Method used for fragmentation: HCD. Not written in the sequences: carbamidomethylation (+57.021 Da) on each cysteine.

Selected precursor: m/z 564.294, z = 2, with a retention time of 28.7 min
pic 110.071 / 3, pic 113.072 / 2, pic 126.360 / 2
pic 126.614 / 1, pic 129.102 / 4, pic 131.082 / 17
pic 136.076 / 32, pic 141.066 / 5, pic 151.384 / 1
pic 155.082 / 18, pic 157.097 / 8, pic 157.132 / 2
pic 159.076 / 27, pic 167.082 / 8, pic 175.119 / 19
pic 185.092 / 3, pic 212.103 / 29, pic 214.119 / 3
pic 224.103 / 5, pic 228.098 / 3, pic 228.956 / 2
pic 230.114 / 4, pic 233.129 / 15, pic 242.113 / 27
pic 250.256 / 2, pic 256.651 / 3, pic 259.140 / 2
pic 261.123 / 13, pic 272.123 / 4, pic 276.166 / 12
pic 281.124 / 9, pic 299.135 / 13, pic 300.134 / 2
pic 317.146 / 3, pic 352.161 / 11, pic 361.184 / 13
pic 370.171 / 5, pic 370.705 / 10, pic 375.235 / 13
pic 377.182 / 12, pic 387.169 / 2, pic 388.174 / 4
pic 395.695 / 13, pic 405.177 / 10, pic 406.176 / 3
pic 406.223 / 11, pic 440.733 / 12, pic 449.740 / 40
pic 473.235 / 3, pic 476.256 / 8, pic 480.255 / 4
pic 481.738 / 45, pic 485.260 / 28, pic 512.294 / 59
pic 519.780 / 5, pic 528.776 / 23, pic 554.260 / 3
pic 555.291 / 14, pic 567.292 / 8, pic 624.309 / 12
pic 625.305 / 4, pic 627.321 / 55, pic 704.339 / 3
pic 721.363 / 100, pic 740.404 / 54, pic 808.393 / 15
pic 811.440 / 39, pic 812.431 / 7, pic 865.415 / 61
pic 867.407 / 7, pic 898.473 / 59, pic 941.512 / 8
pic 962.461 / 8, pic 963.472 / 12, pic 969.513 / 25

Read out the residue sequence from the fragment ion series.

The precursor at m/z 564.294 with charge 2+ has a neutral mass of 1126.573 Da.

The y series is read from the C-terminus and starts from water plus a proton (19.018):
y1 175.119: +156.101 = R
y2 276.166: +101.047 = T
y3 375.235: +99.069 = V
y4 512.294: +137.059 = H
y5 627.321: +115.027 = D
y6 740.404: +113.083 = L/I
y7 811.440: +71.036 = A
y8 898.473: +87.033 = S
y9 969.513: +71.040 = A
From the last y ion to the whole peptide (MH+): 158.07 = a gap consistent with A + S, or G + T

The b ions, taken from the N-terminus, build up from a proton (1.007):
b2 159.076: +158.069 = a gap consistent with A + S, or G + T
b3 230.114: +71.038 = A
b4 317.146: +87.032 = S

Partial sequence: [gap 158.069]ASALDHVTR. L = Leu or Ile.

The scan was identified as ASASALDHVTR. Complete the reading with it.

The gap of 158.069 is AS, calculated 158.069.
Peptide mass: 1126.573 Da (calculated).

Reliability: 99%
Fragment ions:
175.12	y1
276.17	y2
375.24	y3
512.29	y4
627.32	y5
740.40	y6
370.71	y6++
811.44	y7
406.22	y7++
898.47	y8
449.74	y8++
969.51	y9
485.26	y9++
528.78	y10++
159.08	b2
230.11	b3
317.15	b4
377.18	b8++
259.14	y2-NH3
440.73	y8-H2O++
476.26	y9-H2O++
141.07	b2-H2O
212.10	b3-H2O
299.14	b4-H2O
370.17	b5-H2O
131.08	a2
555.29	p-H2O++
352.16	internal-DHV
110.07	immonium H